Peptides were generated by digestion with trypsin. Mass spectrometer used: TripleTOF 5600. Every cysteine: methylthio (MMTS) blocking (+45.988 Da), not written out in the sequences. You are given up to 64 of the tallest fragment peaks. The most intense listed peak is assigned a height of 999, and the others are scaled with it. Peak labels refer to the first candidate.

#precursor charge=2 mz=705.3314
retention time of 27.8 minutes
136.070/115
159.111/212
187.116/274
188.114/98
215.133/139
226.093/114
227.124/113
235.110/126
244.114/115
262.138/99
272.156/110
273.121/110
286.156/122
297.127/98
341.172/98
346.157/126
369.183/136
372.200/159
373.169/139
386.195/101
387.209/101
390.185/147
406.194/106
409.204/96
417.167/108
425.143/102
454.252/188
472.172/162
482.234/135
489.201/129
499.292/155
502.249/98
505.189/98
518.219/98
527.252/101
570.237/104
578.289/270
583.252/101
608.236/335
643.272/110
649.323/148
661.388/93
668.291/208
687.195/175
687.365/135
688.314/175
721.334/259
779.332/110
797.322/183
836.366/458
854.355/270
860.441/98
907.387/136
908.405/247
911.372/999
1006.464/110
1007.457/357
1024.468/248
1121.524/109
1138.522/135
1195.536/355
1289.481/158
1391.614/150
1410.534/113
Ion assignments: y2 262.138, b3 272.156, internal-TGN 273.121, b4-NH3 369.183, y3-NH3 373.169, b5 499.292, y5 668.291, y6-H2O 779.332, y6 797.322, y7 854.355, y8 911.372, y9-H2O 1006.464, y9 1024.468, y10 1138.522, y11 1195.536
Rank 1: LTGNLGGEDYQDK
Estimated probability: 0.99
PTMs: none; Molecular formula: C59H92N16O24; Calculated monoisotopic mass: 1408.6470 Da